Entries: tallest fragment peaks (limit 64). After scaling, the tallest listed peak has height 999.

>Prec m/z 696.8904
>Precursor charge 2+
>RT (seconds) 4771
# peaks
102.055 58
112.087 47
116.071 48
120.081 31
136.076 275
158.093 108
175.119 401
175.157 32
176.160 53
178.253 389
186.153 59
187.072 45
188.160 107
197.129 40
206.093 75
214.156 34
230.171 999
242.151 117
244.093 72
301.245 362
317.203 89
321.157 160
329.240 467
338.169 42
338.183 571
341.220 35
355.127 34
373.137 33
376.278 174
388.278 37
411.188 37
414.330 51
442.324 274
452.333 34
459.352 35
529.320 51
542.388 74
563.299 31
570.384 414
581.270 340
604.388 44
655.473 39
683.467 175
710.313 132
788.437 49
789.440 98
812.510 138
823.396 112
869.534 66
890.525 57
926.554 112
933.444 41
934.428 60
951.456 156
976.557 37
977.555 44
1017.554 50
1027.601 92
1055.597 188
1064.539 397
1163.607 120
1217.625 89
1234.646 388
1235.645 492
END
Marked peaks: y(1) 175.12; y(2) 338.18; y(5) 581.27; y(6) 710.31; y(7) 823.40; y(8) 951.46; y(9) 1064.54; b(1) 329.24; b(2) 442.32; b(3) 570.38; b(4) 683.47; b(5) 812.51; b(6) 869.53; b(7) 926.55; b(8) 1055.60; y(1)-NH3 158.09; y(2)-NH3 321.16; y(8)-H2O 933.44; y(8)-NH3 934.43; a(1) 301.25; a(2) 414.33; a(3) 542.39; a(4) 655.47; a(8) 1027.60; internal EG 187.07; internal LQ-CO 214.16; internal LQ 242.15; internal EGG 244.09; internal EGGE 373.14; E immonium 102.06; R-NH3 immonium 112.09; Y immonium 136.08; cleaved tag 230.17
Proposed sequence: [TMT6plex]-VLQIEGGEYR 99%
Molecular formula: C59[13C]4H102N15[15N]O19
Explained intensity: 69%
Cleavages seen: 9 of 9
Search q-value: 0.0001
Source protein: UPF0251 protein Dhaf_1981 (Dhaf_1981, B8FRA6)
Residues: 86-95
Measured neutral mass: 1391.766 Da
Order not shown by the fragments: none

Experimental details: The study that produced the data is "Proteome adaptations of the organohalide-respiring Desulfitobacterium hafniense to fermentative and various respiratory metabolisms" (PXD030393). The biological source of the sample is Desulfitobacterium hafniense DCB-2. The sample: strain: DCB-2; material: cells; extract: OFF-Gel peptide fraction; fraction: 01. Protein digestion was performed with trypsin. The measurements used Orbitrap Fusion Lumos as the mass spectrometer and HCD for fragmentation.